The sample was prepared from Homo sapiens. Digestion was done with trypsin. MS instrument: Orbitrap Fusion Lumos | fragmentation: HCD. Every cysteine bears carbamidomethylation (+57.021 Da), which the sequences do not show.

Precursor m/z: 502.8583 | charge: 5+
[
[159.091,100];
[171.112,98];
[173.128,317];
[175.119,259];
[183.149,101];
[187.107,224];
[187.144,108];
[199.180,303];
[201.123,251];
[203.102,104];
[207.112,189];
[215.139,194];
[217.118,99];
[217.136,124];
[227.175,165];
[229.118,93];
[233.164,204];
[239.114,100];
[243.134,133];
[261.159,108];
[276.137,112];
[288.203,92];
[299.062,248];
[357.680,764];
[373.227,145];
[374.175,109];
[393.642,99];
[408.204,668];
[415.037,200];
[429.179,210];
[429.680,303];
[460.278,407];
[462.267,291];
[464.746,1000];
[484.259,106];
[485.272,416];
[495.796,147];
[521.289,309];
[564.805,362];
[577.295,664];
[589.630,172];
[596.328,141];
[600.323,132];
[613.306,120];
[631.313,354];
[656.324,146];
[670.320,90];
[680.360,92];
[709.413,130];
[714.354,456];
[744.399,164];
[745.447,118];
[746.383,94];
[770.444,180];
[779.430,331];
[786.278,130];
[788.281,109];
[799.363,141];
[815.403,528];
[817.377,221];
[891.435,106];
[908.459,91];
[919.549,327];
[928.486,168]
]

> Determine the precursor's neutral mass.
It is 2509.255 Da, since (m/z − 1.00728) × 5 gives that value.

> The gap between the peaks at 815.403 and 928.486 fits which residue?
It works out to 113.083, which fits leucine or isoleucine (L/I) (residue mass 113.084).

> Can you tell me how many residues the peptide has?
The peptide has 21 residues.

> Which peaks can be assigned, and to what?
175.12 [y1]; 288.20 [y2]; 462.27 [y4]; 577.30 [y5]; 714.35 [y6]; 357.68 [y6++]; 815.40 [y7]; 408.20 [y7++]; 928.49 [y8]; 464.75 [y8++]; 521.29 [y9++]; 564.81 [y10++]; 600.32 [y11++]; 746.38 [y13++]; 589.63 [y15+++]; 373.23 [b3]; 631.31 [b5]; 744.40 [b6]; 891.44 [b7]; 656.32 [b10++]; 484.26 [b4-H2O]; 613.31 [b5-H2O]; 173.13 [internal SI-CO]; 187.14 [internal LT-CO]; 199.18 [internal IL-CO]; 201.12 [internal SI]; 215.14 [internal LT]; 227.18 [internal IL]; 239.11 [internal TH]; 243.13 [internal LE]; 276.14 [internal M(+15.99)K]; 374.18 [internal MLE]

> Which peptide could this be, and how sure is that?
#1 KMLEEIM(+15.99)KYEASILTHDSSIR, probability 99%